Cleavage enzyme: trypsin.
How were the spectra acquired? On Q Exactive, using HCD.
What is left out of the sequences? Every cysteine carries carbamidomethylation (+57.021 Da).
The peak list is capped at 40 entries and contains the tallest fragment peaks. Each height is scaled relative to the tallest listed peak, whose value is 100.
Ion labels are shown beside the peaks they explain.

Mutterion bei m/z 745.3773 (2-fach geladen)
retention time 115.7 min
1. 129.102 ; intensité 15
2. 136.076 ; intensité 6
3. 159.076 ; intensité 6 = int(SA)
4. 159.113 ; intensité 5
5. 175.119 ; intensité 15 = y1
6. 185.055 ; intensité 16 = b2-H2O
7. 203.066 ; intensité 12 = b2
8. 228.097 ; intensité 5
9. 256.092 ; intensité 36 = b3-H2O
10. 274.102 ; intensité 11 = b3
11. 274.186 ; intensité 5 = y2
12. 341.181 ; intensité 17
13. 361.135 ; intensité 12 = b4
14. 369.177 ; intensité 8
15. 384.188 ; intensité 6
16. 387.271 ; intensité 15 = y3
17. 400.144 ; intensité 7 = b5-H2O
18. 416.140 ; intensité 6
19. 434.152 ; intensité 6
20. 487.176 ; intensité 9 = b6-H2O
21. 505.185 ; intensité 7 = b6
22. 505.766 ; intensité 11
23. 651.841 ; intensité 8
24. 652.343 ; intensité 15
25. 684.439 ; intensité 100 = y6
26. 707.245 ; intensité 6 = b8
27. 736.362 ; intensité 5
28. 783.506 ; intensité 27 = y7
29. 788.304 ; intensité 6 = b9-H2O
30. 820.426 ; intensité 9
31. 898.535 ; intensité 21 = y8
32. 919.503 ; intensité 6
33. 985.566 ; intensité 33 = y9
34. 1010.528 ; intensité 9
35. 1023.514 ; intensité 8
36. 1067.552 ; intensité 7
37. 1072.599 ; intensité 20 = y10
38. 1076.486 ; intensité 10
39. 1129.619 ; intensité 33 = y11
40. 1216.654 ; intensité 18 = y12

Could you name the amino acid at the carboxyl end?
Arginine, written R.

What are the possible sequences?
DSASGSSDVPTVLVR
Confidence: 0.99

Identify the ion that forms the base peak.
The peak at m/z 684.439 is assigned to y6, which represents the last 6 residues (PTVLVR), charge 1+.

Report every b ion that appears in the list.
b2, b3, b4, b6 and b8.

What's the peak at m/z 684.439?
The peak at m/z 684.439 is the ion y6, which here means the last 6 residues (PTVLVR), charge 1+.